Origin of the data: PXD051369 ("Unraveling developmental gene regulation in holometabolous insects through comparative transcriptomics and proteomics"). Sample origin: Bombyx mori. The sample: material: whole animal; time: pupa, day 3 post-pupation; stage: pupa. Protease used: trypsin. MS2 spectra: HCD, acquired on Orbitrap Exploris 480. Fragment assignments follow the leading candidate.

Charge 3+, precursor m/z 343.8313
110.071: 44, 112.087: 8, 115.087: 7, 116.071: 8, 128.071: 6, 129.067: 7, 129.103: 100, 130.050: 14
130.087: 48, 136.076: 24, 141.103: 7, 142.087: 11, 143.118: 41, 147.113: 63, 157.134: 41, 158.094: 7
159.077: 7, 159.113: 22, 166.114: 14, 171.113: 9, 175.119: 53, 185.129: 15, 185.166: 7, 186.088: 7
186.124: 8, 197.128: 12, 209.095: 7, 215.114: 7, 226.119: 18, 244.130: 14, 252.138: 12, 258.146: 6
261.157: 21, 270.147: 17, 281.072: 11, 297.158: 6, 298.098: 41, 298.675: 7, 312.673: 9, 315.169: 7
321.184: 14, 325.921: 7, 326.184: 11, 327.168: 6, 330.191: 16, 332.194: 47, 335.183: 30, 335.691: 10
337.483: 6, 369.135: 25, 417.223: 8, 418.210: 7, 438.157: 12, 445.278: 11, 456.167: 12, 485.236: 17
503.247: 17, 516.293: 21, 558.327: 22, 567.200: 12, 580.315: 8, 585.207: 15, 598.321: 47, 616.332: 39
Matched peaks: [(147.113, "y1 +K"), (261.157, "y2 +N"), (332.194, "y3 +A"), (445.278, "y4 +I"), (298.098, "b2 +C(cam)H"), (369.135, "b3 +A"), (456.167, "b4 +S"), (585.207, "b5 +E"), (129.103, "y1-H2O"), (130.087, "y1-NH3"), (244.130, "y2-NH3"), (315.169, "y3-NH3"), (438.157, "b4-H2O"), (567.200, "b5-H2O"), (110.071, "immonium H")]
Putative peptide: C(cam)HASEIANK
P(correct): 0.99
Monoisotopic mass: 1028.4709 Da | Precursor error: +1.1 ppm | Cleavages seen: 7 of 8 | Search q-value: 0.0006 | Observed mass: 1028.472 Da | Stretches of unproven order: C1-H2